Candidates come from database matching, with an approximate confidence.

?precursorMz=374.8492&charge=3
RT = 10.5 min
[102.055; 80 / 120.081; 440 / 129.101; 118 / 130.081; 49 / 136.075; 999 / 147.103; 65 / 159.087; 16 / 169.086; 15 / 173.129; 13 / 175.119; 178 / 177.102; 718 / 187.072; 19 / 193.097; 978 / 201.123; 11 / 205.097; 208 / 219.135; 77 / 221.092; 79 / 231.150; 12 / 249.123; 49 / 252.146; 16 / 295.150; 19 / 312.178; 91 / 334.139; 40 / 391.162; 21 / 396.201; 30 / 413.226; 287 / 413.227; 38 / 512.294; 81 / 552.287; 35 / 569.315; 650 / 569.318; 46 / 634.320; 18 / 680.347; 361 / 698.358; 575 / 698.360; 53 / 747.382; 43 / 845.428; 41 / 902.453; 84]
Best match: GYGFEGVTHR
Confidence in the match: 99%
Mods: none; Precursor mass error: +0.3 ppm; Intensity explained: 91%; Bonds covered: 8 of 9; Precursor neutral mass: 1121.526 Da; Order not fixed by the main ion series: G1-Y2
Peak annotations: {"y1+": 175.119, "y2+": 312.178, "y3+": 413.226, "y4+": 512.294, "y5+": 569.315, "y6+": 698.358, "y7+": 845.428, "y8+": 902.453, "b2+": 221.092, "y2-NH3+": 295.150, "y3-NH3+": 396.201, "y5-NH3+": 552.287, "y6-H2O+": 680.347, "a2+": 193.097, "internal VT-CO": 173.129, "internal GF-CO": 177.102, "internal EG": 187.072, "internal VT": 201.123, "internal GF": 205.097, "internal GFE": 334.139, "internal GFEG": 391.162, "immonium E": 102.055, "immonium F": 120.081, "immonium Y": 136.075}

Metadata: Digested with trypsin.